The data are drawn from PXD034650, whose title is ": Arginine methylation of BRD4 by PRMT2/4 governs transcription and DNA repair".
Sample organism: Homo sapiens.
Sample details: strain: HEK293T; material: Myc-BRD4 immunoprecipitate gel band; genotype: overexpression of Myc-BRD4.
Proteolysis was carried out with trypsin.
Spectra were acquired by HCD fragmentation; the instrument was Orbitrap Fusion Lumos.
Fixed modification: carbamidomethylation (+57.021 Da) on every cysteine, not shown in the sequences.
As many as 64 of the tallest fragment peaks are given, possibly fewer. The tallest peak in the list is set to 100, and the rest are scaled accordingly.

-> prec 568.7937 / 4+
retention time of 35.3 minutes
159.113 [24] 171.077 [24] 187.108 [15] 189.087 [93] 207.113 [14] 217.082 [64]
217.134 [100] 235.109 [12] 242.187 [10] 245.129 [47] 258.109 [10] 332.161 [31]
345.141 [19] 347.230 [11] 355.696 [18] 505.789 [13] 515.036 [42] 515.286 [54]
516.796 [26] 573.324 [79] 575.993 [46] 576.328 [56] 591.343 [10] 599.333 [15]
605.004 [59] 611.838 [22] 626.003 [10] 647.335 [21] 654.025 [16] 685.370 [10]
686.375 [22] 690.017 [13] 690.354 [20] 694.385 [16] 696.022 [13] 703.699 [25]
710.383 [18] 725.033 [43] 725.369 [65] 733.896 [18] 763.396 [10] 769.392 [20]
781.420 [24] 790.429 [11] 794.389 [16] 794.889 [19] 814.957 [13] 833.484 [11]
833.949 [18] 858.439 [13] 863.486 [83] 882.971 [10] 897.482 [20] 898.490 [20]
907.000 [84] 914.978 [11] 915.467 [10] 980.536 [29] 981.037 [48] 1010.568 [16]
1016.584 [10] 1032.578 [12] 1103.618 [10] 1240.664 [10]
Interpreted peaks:
m/z 769.392: y6
m/z 897.482: y7
m/z 1010.568: y8
m/z 505.789: y8++
m/z 794.389: y13++
m/z 858.439: y14++
m/z 914.978: y15++
m/z 696.022: y17+++
m/z 725.033: y18+++
m/z 187.108: b2
m/z 833.484: y7-CH4SO
m/z 159.113: a2
m/z 725.369: y18+++ isotope
m/z 794.889: y13++ isotope
m/z 898.490: y7 isotope
Interpretation: VSEQLKCCSGILKEM[+15.9949]FAKK (fairly high)
PTMs: oxidation on M15 | Molecular formula: C97H166N26O30S3 | Calculated mass: 2271.1425 Da | Matched intensity: 18% | Bond coverage: 8 of 18 | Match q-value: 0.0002 | Protein: Bromodomain-containing protein 4 (BRD4, O60885) | Protein's organism: Homo sapiens | Precursor neutral mass: 2271.146 Da | Residues the ladder does not order: E3-Q4, C7-I11, E14-K19